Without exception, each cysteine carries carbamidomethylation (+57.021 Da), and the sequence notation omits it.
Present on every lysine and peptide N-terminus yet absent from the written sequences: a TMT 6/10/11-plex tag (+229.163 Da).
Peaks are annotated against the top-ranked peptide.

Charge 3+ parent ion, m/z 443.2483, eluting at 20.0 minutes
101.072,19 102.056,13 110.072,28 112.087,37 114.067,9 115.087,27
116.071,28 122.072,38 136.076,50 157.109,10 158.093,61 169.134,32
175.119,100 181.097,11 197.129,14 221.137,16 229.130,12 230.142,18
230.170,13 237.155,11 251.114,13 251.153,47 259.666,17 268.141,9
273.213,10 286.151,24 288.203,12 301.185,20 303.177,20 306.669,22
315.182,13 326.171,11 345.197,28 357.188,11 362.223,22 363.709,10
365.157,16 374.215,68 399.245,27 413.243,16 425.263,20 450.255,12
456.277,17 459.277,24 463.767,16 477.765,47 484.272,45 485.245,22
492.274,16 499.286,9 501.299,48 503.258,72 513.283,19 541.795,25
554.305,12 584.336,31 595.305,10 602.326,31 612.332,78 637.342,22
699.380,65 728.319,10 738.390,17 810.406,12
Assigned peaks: 175.12 y1, 612.33 b3-NH3, 503.26 y5, 374.22 y4, 699.38 y7, 158.09 y1-NH3, 501.30 b2, 251.15 b2^2, 477.77 b6^2, 484.27 b2-NH3, 112.09 imm R-NH3, 169.13 int(PV-CO), 602.33 y6, 345.20 b1, 541.80 b8^2, 286.15 y3-NH3, 485.25 y5-H2O, 306.67 b3-NH3^2, 303.18 y3, 513.28 b7^2, 101.07 imm Q, 413.24 b5^2, 492.27 y9^2, 197.13 int(PV), 230.17 cleaved tag, 102.06 imm E, 315.18 b3^2, 810.41 y8-NH3, 229.13 y2-NH3, 326.17 int(PVE), 357.19 y4-NH3, 157.11 y1-H2O, 363.71 b4^2
Leading candidate: DRQPVEAGAR - very high
Mods: only the fixed ones; Elemental formula: C52[13C]4H95N18[15N]O18; Calculated mass: 1326.7207 Da; Mass error: +1.8 ppm; Protein match: Obscurin (Obscn, A2AAJ9); Location: 45-54; Organism: Mus musculus; Neutral mass: 1326.723 Da

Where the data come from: Sample organism: Mus musculus. Experimental condition: material: skeletal muscle. Enzymatic digestion was performed using trypsin. These spectra were measured on Q Exactive HF.